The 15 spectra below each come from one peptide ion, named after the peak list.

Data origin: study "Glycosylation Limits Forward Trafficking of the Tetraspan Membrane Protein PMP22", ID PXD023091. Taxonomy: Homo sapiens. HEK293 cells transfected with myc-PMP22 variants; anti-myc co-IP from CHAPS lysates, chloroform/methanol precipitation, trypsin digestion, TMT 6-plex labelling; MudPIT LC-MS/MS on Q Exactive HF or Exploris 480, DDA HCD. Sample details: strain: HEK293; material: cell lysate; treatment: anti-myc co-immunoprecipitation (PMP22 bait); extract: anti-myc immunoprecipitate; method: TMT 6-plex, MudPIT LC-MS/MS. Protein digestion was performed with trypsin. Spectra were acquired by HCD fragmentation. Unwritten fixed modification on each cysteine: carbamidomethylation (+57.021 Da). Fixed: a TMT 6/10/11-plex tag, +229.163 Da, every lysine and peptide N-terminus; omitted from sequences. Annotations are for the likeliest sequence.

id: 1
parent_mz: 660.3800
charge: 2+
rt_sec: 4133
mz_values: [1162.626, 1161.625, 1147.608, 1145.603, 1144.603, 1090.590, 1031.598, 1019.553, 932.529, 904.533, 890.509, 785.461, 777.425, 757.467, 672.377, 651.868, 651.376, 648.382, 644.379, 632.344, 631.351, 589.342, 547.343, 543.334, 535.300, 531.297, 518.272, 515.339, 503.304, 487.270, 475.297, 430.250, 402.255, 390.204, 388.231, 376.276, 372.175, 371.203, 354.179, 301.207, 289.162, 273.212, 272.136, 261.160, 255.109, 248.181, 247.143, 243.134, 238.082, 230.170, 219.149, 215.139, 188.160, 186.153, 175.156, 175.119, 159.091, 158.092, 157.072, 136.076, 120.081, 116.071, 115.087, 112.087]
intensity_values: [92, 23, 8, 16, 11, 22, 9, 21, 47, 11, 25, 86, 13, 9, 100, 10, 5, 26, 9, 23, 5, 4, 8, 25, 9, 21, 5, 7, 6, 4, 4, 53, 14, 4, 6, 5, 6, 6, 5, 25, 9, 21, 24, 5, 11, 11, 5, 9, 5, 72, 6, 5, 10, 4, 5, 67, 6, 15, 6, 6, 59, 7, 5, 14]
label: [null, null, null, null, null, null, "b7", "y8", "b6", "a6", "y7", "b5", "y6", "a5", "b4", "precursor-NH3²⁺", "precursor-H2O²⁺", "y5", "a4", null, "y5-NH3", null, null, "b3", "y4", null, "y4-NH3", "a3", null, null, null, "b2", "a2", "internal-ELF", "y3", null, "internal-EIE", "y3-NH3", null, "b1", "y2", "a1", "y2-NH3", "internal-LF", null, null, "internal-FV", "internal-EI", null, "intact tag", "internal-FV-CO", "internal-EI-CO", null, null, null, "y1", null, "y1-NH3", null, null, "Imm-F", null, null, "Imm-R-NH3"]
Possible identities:
  AEIELFVNR | 0.99
Calculated mass: 1318.7448 Da
Matched intensity: 72%
Bond coverage: 8 of 8
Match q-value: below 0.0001
Protein's organism: Homo sapiens
Neutral mass: 1318.745 Da
Stretches of unproven order: none

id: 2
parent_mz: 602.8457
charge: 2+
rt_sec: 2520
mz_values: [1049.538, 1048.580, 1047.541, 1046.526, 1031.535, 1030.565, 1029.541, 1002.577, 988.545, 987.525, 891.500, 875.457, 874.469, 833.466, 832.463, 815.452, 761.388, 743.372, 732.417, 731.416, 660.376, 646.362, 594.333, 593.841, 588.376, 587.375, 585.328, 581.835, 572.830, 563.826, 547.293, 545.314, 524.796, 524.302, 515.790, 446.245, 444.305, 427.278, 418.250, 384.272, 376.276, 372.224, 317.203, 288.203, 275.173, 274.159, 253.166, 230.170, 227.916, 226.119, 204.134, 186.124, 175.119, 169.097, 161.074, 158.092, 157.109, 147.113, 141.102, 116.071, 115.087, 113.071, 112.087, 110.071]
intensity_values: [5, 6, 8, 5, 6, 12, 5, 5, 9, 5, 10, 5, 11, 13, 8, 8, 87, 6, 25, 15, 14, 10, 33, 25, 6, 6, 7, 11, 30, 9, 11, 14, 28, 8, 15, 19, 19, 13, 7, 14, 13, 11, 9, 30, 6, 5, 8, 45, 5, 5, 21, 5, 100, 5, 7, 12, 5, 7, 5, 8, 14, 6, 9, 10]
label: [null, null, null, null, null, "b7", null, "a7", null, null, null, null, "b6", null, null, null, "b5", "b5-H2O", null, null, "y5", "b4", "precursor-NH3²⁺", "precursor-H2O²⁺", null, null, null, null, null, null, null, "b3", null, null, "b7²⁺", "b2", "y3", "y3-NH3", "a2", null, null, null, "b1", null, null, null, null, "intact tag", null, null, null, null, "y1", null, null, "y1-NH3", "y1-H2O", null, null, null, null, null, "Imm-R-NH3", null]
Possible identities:
  SEVTDLRR | 0.99
Calculated mass: 1203.6774 Da
Matched intensity: 52%
Bond coverage: 7 of 7
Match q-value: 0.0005
Neutral mass: 1203.677 Da
Stretches of unproven order: none

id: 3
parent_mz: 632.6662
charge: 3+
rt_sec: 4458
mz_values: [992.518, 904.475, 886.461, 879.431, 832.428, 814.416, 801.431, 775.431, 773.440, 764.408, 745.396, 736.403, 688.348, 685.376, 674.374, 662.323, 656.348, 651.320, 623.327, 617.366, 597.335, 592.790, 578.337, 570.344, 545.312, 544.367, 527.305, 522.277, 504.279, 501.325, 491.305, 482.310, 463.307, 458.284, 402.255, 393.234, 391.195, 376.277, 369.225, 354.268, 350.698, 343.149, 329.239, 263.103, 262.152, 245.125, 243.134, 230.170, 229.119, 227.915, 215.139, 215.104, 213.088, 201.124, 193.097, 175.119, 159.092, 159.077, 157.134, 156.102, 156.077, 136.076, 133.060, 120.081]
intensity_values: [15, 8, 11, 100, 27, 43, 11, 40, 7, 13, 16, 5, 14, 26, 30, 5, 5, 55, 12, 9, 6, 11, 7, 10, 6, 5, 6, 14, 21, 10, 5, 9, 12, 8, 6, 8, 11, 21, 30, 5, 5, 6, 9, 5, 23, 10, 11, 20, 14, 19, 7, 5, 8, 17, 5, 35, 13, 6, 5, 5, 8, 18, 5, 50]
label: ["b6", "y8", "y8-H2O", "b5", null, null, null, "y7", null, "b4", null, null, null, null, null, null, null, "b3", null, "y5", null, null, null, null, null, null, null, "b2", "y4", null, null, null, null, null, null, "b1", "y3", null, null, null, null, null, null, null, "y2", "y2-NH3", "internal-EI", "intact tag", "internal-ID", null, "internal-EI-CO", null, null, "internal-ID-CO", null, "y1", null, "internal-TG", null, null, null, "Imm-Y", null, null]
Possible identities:
  YEEIDLETGILESR | 0.99
Calculated mass: 1894.9727 Da
Matched intensity: 48%
Bond coverage: 12 of 13
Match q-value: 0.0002
Protein's organism: Homo sapiens
Neutral mass: 1894.977 Da
Stretches of unproven order: T8-G9

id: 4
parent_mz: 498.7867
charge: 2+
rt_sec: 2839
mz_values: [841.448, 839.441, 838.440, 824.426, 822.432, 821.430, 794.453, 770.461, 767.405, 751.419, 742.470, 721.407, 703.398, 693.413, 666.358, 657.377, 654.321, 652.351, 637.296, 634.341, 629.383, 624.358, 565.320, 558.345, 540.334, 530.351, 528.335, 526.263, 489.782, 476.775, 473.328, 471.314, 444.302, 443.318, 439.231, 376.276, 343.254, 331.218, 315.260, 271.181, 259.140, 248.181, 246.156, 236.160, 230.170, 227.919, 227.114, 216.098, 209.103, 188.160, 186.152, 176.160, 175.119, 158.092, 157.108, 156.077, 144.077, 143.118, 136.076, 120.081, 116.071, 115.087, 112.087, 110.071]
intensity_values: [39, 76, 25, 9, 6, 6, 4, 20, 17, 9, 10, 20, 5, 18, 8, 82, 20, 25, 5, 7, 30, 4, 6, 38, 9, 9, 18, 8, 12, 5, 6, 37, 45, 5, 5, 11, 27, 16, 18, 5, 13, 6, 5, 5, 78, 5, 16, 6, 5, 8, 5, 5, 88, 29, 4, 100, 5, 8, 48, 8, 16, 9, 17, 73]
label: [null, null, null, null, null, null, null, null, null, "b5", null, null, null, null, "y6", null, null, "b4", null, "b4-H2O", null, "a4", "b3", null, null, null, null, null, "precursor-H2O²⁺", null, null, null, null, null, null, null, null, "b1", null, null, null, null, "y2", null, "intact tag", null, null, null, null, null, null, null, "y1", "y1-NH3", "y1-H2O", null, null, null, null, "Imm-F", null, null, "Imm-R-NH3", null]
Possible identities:
  TFSSVAR | 0.98
Calculated mass: 995.5603 Da
Matched intensity: 25%
Bond coverage: 5 of 6
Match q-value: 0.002
Protein's organism: Homo sapiens
Neutral mass: 995.559 Da
Stretches of unproven order: F2-S3

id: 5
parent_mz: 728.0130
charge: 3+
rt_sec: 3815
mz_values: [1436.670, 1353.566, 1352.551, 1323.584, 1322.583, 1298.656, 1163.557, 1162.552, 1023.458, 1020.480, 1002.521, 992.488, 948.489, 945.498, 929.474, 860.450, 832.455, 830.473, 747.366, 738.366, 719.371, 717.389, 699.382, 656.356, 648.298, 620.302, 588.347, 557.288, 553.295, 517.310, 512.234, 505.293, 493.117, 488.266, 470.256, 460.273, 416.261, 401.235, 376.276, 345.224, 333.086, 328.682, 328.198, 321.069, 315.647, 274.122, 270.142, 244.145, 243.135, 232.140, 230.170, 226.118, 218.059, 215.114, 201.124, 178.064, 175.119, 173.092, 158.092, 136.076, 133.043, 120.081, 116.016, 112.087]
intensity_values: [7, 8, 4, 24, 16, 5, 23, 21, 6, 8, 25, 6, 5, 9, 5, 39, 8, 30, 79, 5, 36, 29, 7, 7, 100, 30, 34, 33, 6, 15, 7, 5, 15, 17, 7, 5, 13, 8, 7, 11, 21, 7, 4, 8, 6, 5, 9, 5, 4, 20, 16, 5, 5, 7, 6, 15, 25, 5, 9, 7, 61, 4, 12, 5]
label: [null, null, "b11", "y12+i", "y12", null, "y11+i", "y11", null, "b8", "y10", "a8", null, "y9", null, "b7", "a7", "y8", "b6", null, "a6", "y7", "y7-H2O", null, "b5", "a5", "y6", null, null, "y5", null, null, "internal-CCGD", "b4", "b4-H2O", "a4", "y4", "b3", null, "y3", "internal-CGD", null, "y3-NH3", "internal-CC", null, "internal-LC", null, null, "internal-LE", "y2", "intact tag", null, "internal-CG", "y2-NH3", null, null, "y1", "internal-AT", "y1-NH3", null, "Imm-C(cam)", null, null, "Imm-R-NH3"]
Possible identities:
  GGGSCVLCCGDLEATALGR | 0.99
Calculated mass: 2181.0179 Da
Matched intensity: 82%
Bond coverage: 16 of 18
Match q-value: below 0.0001
Protein's organism: Homo sapiens
Neutral mass: 2181.017 Da
Stretches of unproven order: G1-G3

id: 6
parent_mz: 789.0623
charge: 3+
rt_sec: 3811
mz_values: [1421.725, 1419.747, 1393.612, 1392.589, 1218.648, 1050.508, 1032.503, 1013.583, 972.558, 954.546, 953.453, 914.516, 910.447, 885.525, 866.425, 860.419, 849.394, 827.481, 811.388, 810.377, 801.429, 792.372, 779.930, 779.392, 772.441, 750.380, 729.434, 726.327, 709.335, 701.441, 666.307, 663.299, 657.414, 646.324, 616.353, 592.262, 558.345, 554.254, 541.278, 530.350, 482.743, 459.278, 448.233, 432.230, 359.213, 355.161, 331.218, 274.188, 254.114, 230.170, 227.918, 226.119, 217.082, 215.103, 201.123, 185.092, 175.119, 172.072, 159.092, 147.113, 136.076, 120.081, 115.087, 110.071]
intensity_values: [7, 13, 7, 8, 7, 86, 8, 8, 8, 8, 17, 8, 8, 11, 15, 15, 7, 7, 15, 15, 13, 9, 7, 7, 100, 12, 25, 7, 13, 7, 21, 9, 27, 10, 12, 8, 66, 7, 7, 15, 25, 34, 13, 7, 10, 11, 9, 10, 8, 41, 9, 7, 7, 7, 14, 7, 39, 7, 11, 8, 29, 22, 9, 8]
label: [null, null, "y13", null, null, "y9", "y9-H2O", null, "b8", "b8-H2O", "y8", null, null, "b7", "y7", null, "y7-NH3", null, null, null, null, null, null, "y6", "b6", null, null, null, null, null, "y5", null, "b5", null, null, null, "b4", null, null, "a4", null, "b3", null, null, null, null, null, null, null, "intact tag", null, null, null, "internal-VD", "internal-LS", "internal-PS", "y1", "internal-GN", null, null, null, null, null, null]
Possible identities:
  GTAVVDLSGNGDPSSICTVMR | 0.98
Calculated mass: 2364.1616 Da
Matched intensity: 54%
Bond coverage: 12 of 20
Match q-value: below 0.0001
Protein's organism: Homo sapiens
Neutral mass: 2364.165 Da
Stretches of unproven order: G1-A3, G9-D12, C17-M20

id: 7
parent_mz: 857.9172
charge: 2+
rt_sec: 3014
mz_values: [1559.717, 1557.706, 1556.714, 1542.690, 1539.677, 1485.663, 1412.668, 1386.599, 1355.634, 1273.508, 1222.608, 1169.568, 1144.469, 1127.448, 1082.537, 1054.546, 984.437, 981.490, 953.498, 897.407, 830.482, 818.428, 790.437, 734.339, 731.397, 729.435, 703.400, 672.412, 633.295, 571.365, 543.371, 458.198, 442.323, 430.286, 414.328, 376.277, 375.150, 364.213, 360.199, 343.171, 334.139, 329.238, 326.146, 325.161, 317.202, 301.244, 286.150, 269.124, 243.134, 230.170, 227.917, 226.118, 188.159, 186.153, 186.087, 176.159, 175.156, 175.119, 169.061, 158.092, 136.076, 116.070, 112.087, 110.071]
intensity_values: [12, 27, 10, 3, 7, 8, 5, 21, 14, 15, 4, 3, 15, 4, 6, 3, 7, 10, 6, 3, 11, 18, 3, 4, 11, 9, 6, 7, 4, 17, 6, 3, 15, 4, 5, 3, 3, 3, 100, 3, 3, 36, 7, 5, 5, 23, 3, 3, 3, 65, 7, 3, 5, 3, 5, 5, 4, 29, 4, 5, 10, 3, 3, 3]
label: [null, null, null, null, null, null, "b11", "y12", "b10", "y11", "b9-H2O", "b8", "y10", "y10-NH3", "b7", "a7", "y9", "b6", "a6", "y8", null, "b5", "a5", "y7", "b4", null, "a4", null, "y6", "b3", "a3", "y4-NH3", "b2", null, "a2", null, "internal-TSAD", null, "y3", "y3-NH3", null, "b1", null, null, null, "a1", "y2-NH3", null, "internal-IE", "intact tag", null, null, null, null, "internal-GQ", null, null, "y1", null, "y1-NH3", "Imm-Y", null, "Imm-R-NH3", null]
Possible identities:
  VIECSYTSADGQR | 0.99
Calculated mass: 1713.8195 Da
Matched intensity: 75%
Bond coverage: 11 of 12
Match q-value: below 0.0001
Protein's organism: Homo sapiens
Neutral mass: 1713.820 Da
Stretches of unproven order: A9-D10

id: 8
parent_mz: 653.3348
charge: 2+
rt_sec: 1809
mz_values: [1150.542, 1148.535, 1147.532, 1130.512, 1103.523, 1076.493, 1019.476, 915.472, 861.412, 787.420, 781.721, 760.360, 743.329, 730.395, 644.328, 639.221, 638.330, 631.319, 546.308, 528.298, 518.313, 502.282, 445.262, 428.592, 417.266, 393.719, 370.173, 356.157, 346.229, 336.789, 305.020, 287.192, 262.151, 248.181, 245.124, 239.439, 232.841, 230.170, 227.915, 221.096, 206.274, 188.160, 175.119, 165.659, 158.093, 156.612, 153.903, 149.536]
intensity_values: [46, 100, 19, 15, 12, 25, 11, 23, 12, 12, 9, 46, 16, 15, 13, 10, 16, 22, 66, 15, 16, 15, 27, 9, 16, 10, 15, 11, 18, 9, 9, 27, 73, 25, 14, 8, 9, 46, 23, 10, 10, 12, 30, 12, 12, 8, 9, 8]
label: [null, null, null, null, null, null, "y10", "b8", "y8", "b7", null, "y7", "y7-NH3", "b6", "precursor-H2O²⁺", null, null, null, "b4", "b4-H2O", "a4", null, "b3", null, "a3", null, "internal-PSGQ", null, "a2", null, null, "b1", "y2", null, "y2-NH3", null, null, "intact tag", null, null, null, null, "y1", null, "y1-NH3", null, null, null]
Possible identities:
  GSATPSGQESR | 0.99
Calculated mass: 1304.6523 Da
Matched intensity: 53%
Bond coverage: 8 of 10
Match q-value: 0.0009
Protein's organism: Homo sapiens
Neutral mass: 1304.655 Da
Stretches of unproven order: S2-A3, P5-S6

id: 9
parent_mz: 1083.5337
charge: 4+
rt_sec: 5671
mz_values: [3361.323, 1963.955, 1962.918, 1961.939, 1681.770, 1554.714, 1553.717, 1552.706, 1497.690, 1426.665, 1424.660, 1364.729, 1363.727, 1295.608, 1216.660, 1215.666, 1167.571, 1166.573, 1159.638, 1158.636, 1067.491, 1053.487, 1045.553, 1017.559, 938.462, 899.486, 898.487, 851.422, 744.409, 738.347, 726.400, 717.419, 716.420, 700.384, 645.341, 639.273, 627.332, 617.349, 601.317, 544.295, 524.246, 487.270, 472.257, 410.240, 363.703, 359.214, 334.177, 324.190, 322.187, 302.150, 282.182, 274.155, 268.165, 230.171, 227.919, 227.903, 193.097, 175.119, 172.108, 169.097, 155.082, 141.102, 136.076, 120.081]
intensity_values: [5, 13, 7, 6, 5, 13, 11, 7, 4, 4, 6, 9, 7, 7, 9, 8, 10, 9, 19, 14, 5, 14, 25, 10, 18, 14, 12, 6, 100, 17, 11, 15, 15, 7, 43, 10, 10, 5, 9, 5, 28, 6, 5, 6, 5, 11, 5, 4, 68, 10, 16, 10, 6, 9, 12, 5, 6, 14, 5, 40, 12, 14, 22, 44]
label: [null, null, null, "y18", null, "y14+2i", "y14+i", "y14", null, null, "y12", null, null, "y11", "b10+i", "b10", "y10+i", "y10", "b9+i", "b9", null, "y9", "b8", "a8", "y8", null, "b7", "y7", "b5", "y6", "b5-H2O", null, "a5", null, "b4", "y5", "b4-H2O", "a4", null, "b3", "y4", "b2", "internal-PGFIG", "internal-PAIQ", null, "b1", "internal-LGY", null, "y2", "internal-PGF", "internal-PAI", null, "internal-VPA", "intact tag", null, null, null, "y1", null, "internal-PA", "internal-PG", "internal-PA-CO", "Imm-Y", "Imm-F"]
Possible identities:
  EQGTVPGFIGFGTSQSDLGYVPAIQGAEEIDSLVDSDFR | 0.99
Calculated mass: 4330.1120 Da
Matched intensity: 83%
Bond coverage: 22 of 38
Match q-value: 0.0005
Protein's organism: Homo sapiens
Neutral mass: 4330.106 Da
Stretches of unproven order: P6-G7, F11-V21, P22-Q25, G26-A27, S36-D37

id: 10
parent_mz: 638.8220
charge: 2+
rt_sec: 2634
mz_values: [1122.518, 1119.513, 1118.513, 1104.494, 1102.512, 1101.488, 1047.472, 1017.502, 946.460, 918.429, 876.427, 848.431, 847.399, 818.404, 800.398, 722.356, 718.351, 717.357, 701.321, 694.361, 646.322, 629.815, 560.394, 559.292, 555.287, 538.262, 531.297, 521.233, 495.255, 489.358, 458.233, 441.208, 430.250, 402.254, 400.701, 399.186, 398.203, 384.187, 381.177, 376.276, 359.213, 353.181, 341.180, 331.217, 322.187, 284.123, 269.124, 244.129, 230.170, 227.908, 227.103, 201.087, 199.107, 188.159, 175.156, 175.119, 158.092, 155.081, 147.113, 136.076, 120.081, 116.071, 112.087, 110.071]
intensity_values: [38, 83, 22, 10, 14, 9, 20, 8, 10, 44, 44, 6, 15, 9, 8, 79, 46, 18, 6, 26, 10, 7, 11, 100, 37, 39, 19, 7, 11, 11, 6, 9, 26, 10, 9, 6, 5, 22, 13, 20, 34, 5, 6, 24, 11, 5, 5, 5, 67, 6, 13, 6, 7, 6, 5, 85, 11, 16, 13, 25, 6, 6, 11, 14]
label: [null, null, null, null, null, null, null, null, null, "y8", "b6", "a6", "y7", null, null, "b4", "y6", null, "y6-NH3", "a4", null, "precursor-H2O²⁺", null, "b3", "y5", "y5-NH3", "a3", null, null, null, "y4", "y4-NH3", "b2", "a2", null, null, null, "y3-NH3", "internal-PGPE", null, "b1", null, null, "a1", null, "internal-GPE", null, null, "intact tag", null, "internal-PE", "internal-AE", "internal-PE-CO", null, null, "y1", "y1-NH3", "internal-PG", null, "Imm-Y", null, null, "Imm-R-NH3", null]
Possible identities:
  EAEYPGPER | 0.99
Calculated mass: 1275.6298 Da
Matched intensity: 67%
Bond coverage: 7 of 8
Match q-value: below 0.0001
Protein's organism: Homo sapiens
Neutral mass: 1275.629 Da
Stretches of unproven order: P7-E8

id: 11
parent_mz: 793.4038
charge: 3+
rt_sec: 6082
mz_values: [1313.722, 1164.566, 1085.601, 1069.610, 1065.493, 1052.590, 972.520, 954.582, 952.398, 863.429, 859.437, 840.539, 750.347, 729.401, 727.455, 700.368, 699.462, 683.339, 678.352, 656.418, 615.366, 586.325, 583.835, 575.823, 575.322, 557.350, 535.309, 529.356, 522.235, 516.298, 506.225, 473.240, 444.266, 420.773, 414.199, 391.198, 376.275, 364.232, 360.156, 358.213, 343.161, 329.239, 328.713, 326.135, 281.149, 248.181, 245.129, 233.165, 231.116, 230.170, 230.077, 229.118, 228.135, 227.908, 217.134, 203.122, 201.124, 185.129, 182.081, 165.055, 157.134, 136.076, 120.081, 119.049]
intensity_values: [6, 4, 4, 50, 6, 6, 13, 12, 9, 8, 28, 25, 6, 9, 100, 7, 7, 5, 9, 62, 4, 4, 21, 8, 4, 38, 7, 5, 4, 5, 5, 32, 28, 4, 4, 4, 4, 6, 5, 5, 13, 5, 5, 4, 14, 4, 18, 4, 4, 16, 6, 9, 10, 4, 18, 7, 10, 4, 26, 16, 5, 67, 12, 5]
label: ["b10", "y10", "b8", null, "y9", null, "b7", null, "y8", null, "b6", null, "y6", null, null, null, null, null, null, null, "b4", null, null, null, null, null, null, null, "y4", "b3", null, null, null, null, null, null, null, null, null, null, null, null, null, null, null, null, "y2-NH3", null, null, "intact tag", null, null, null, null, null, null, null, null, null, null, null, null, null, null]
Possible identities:
  GQTVEDLLEVLSDIDEMSR | 0.90
Calculated mass: 2377.1886 Da
Matched intensity: 14%
Bond coverage: 10 of 18
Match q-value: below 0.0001
Protein's organism: Homo sapiens
Neutral mass: 2377.190 Da
Stretches of unproven order: G1-T3, E5-D6, S12-D13, I14-D15, E16-R19

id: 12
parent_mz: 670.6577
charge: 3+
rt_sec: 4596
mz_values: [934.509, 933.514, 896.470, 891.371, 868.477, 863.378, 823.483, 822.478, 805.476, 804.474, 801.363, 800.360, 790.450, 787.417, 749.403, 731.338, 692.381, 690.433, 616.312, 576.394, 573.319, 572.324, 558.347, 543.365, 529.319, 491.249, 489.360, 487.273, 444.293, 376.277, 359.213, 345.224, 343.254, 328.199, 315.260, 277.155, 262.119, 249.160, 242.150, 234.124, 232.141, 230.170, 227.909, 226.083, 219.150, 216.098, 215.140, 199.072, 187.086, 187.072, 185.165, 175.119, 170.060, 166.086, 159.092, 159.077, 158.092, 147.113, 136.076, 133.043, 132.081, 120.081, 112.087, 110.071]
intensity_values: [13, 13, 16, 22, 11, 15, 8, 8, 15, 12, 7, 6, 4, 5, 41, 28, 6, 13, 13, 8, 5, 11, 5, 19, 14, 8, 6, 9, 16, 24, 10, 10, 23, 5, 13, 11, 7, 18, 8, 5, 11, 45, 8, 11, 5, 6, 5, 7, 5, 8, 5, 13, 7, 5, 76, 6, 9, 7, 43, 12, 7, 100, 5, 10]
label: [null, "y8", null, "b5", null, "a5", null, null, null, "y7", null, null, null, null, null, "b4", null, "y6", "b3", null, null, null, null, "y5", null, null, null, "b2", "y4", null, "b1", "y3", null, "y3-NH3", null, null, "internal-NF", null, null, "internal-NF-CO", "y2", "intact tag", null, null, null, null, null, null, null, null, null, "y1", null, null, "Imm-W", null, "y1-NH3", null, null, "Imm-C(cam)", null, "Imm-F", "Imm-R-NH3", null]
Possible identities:
  EQEDCWENFVVLGR | 0.99
Calculated mass: 2008.9516 Da
Matched intensity: 52%
Bond coverage: 13 of 13
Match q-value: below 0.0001
Protein's organism: Homo sapiens
Neutral mass: 2008.951 Da
Stretches of unproven order: none

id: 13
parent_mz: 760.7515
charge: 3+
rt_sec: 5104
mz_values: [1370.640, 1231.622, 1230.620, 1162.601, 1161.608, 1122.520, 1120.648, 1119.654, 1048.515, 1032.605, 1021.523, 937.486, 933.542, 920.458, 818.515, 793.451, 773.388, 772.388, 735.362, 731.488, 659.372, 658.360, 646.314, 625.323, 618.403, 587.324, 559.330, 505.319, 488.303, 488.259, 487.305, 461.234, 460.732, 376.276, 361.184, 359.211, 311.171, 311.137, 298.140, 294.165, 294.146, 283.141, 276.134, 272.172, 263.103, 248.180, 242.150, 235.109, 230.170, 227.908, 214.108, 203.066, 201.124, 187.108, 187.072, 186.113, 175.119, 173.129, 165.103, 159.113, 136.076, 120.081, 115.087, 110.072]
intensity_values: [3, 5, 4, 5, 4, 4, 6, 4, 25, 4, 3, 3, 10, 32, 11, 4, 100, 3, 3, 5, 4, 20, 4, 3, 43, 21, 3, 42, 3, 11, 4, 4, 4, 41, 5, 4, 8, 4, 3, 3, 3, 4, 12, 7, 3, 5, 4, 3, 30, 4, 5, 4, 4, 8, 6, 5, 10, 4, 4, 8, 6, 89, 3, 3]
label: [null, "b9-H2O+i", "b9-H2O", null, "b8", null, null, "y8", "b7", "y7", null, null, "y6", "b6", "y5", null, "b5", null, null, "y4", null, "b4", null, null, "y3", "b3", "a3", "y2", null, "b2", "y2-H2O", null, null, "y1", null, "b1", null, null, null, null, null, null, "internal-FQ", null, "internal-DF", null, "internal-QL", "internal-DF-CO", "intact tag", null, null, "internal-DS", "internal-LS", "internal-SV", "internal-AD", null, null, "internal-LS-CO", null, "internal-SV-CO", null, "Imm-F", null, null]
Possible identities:
  EEVADFQLSVDSLLEK | 0.99
Calculated mass: 2279.2302 Da
Matched intensity: 81%
Bond coverage: 15 of 15
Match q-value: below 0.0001
Protein's organism: Homo sapiens
Neutral mass: 2279.233 Da
Stretches of unproven order: none

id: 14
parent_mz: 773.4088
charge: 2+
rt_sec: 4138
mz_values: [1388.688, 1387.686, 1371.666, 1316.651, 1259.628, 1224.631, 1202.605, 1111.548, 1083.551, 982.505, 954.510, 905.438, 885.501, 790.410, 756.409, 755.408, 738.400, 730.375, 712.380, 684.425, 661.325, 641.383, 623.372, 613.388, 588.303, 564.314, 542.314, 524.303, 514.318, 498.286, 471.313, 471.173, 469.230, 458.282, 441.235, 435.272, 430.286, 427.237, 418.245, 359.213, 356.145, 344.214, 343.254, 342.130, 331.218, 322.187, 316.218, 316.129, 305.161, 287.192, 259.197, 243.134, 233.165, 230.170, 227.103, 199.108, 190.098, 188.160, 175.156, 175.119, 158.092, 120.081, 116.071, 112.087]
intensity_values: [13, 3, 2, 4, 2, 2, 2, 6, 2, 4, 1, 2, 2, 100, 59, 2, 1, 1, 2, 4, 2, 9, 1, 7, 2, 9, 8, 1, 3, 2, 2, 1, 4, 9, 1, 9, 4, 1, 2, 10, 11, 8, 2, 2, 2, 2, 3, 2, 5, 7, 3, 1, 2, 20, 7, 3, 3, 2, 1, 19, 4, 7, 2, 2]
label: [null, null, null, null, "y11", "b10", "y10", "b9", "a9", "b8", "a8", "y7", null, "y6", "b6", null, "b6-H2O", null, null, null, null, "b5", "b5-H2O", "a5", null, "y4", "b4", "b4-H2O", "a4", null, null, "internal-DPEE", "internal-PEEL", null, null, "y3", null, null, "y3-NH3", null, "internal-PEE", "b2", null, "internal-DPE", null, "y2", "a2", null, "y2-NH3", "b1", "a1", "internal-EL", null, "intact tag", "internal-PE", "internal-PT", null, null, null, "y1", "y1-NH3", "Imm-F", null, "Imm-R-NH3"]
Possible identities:
  GGPTVDPEELFR | 0.99
Calculated mass: 1544.8038 Da
Matched intensity: 81%
Bond coverage: 9 of 11
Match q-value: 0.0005
Protein's organism: Homo sapiens
Neutral mass: 1544.803 Da
Stretches of unproven order: P3-T4, P7-E8

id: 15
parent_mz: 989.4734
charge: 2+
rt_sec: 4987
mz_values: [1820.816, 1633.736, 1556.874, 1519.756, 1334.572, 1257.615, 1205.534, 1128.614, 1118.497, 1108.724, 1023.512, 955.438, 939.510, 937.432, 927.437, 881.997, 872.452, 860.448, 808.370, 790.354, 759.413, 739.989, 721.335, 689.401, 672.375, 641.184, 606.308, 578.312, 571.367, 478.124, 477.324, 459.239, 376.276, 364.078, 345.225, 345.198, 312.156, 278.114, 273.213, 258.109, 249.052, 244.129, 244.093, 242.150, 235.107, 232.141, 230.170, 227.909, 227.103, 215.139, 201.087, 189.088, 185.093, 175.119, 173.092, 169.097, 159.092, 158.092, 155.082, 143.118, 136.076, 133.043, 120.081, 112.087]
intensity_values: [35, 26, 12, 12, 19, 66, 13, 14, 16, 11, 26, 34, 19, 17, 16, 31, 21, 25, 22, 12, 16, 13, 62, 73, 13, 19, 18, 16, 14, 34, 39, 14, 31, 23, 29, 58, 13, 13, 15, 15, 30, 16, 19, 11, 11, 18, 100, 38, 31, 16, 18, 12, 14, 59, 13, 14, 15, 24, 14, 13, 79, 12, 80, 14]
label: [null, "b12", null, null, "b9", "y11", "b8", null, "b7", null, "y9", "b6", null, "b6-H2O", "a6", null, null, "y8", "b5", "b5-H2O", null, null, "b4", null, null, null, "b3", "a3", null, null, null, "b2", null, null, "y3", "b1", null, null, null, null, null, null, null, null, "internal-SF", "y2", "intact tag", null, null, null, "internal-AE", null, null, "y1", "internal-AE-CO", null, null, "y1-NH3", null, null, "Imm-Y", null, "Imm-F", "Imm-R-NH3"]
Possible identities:
  DNFDSFYSEVAELGR | 0.99
Calculated mass: 1976.9319 Da
Matched intensity: 55%
Bond coverage: 12 of 14
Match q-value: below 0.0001
Protein's organism: Homo sapiens
Neutral mass: 1976.932 Da
Stretches of unproven order: V10-E12